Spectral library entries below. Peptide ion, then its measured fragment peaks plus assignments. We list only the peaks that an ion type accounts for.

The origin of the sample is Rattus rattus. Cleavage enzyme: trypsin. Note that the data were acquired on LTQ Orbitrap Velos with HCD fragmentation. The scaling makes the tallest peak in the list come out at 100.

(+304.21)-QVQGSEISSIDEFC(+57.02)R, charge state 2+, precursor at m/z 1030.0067
133.043|8 [imm(C(cam))]
158.092|8 [y1-NH3]
175.119|23 [y1]
217.082|4 [internal-SE]
245.077|7 [internal-DE]
305.209|8 [intact tag]
308.107|4 [internal-FC(+57.02)]
318.123|19 [y2-NH3]
335.150|6 [y2]
405.273|16 [a1]
433.268|100 [b1]
465.190|6 [y3-NH3]
482.218|17 [y3]
504.342|10 [a2]
532.336|15 [b2]
593.250|5 [y4-H2O]
611.261|39 [y4]
660.395|6 [b3]
726.286|5 [y5]
933.493|5 [b6]
1013.438|4 [y8]
Chance of being right: 99%